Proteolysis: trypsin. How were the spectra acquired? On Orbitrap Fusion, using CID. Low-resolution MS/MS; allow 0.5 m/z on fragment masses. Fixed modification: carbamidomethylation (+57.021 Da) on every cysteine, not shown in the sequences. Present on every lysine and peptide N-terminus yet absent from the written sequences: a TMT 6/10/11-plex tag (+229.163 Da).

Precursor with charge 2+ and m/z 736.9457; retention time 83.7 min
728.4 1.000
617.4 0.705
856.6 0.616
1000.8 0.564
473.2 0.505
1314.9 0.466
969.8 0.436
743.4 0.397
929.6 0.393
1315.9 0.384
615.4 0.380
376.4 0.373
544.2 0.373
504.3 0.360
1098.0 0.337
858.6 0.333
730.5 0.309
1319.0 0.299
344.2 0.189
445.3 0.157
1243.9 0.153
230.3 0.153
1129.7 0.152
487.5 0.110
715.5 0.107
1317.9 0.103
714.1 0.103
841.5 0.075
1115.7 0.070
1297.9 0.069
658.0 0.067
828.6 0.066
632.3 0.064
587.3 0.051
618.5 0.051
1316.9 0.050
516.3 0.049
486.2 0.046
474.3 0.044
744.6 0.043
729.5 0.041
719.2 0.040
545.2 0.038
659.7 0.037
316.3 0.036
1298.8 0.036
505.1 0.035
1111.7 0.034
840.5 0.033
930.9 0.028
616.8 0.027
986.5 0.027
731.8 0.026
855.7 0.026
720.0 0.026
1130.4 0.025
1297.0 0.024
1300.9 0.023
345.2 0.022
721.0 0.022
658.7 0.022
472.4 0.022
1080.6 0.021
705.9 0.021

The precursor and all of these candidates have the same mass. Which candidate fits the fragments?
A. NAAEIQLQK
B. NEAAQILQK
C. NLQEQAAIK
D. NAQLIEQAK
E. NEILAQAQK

Option B, NEAAQILQK. Matched b and y ions stand at 12 for A, 16 for B, 6 for C, 5 for D and 8 for E.

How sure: 0.99
Peak labels: 728.4 -> prec-H2O++, 617.4 -> y3, 856.6 -> b6, 1000.8 -> y7, 473.2 -> b2, 969.8 -> b7, 743.4 -> b5, 929.6 -> y6, 615.4 -> b4, 376.4 -> y1, 544.2 -> b3, 504.3 -> y2, 858.6 -> y5, 730.5 -> y4, 344.2 -> b1, 445.3 -> a2, 1129.7 -> y8, 487.5 -> y2-NH3, 715.5 -> a5, 841.5 -> y5-NH3, 828.6 -> a6, 587.3 -> a4, 618.5 -> y3 M+1, 516.3 -> a3, 474.3 -> b2 M+1, 545.2 -> b3 M+1, 316.3 -> a1, 1111.7 -> y8-H2O, 1080.6 -> b8-NH3